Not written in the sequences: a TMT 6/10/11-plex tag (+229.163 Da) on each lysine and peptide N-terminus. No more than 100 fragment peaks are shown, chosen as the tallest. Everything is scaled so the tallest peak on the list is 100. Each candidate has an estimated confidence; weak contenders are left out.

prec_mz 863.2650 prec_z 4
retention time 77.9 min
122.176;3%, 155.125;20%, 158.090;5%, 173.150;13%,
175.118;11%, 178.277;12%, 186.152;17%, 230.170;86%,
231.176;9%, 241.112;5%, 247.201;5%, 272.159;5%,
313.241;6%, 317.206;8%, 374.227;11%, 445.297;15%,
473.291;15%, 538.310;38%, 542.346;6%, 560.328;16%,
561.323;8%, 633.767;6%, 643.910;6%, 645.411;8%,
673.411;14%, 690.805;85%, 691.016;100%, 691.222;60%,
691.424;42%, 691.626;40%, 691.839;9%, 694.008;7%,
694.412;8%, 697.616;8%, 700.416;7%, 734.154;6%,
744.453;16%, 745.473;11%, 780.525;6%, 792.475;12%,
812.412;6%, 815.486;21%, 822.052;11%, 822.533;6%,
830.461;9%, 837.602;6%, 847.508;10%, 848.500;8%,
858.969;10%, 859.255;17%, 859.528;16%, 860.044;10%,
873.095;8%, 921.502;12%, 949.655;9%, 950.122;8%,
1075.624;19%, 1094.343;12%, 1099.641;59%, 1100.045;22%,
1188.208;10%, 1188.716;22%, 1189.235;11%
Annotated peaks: 158.09 is y1-NH3+ | 175.12 is y1+ | 230.17 is cleaved tag | 231.18 is cleaved tag 13C | 317.21 is b1+ | 374.23 is b2+ | 445.30 is a3+ | 473.29 is b3+ | 538.31 is y7++ | 560.33 is b4+ | 673.41 is b5+ | 744.45 is b6+ | 792.48 is b18+++ | 812.41 is y13++ | 815.49 is b7+ | 822.05 is b10++ | 830.46 is y5-NH3+ | 847.51 is y5+ | 1075.62 is y7+ | 1188.21 is b18++ | 1188.72 is b18++ 13C
Top candidate: SGVSLAALKKALAAAGYDVEKNNSR 99%
Formula: C141[13C]16H265N37[15N]4O44
Explained intensity: 33%
Measured neutral mass: 3449.031 Da
Order not shown by the fragments: L8-K10, A11-L12, A13-D18, V19-E20, K21-S24

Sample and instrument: The study's record names Homo sapiens and Rattus norvegicus. Digestion enzyme: Arg-C. Instrument used: Orbitrap Fusion Lumos. Fragmentation used: HCD.